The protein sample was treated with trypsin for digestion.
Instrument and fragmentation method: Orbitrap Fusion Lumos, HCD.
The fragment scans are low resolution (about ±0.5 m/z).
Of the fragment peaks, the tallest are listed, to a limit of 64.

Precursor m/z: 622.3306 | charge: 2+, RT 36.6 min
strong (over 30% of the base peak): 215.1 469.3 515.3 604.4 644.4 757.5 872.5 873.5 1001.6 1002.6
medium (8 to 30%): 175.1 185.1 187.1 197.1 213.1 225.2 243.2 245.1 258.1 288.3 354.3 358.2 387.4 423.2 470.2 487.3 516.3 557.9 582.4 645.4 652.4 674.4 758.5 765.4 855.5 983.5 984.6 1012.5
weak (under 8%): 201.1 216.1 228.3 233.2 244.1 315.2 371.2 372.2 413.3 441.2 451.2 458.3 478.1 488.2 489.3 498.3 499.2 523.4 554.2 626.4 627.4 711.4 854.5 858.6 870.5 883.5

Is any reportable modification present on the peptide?
No.

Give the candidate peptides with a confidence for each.
ELEDLEQVLR
Confidence: almost certain

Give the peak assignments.
1001.6: y8, 872.5: y7, 644.4: y5, 215.1: a2, 757.5: y6, 515.3: y4, 1002.6: y8 13C, 469.3: b4-H2O, 873.5: y7 13C, 243.2: b2, 288.3: y2, 387.4: y3, 645.4: y5 13C, 758.5: y6 13C, 225.2: b2-H2O, 175.1: y1, 984.6: y8-NH3, 470.2: b4-H2O 13C, 487.3: b4, 855.5: y7-NH3, 354.3: b3-H2O, 516.3: y4 13C, 557.9: y9^2, 983.5: y8-H2O, 626.4: y5-H2O, 372.2: b3, 498.3: y4-NH3, 854.5: y7-H2O, 711.4: b6-H2O

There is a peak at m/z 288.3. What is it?
Peak at m/z 288.3, assigned y2: the last 2 residues (LR), charge 1+.